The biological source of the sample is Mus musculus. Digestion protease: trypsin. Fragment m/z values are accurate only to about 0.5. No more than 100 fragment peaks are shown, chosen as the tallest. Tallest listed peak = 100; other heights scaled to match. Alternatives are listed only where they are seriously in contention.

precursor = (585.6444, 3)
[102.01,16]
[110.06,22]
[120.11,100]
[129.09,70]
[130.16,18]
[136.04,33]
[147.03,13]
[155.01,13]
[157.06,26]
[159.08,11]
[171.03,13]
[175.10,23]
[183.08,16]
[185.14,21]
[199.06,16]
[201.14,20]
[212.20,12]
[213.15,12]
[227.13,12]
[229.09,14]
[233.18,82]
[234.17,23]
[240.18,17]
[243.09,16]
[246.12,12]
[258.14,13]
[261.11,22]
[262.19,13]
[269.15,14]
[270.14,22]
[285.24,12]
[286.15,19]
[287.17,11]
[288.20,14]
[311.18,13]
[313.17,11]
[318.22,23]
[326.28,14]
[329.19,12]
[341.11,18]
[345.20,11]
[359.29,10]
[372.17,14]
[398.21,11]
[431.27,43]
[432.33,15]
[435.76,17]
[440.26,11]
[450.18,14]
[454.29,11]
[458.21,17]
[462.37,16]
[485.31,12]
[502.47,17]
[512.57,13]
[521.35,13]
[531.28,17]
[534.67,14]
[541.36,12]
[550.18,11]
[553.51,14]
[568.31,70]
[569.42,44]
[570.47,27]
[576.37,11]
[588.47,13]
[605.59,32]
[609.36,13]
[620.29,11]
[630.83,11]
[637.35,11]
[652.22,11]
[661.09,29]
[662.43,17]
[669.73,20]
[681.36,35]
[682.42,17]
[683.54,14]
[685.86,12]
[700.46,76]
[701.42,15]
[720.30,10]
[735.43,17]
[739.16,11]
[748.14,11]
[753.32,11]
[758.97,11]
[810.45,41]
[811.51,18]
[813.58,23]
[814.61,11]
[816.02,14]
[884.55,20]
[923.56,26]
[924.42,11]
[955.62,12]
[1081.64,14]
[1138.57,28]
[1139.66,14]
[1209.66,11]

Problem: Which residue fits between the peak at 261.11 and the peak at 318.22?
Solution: The gap equals 57.11 and corresponds to glycine (G), which has a residue mass of 57.02.

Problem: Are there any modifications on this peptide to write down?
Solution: Modifications to report: none.

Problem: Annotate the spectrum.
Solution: 175.10: y1+ +R | 431.27: y4+ +GAQ | 568.31: y5+ +H | 681.36: y6+ +L | 810.45: y7+ +E | 923.56: y8+ +L | 462.37: y8++ | 1081.64: y10+ +GT | 541.36: y10++ | 1138.57: y11+ +G | 1209.66: y12+ +A | 605.59: y12++ | 748.14: y15++ +GVE | 261.11: b2+ +FI | 318.22: b3+ +G | 286.15: y2-NH3+ | 233.18: a2+ | 110.06: immonium H | 120.11: immonium F | 432.33: y4+ isotope | 682.42: y6+ isotope | 811.51: y7+ isotope | 924.42: y8+ isotope | 1139.66: y11+ isotope

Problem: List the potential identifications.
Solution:
  FIGVEAGGTLELHGAQR [confident, 99%]

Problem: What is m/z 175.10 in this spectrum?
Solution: At m/z 175.10 the ion is y1+, which denotes the last residue (R), charge 1+.

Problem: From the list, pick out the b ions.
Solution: b2 and b3.

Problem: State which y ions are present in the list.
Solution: y1, y4, y5, y6, y7, y8, y10, y11, y12 and y15.

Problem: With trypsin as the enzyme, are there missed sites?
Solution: None.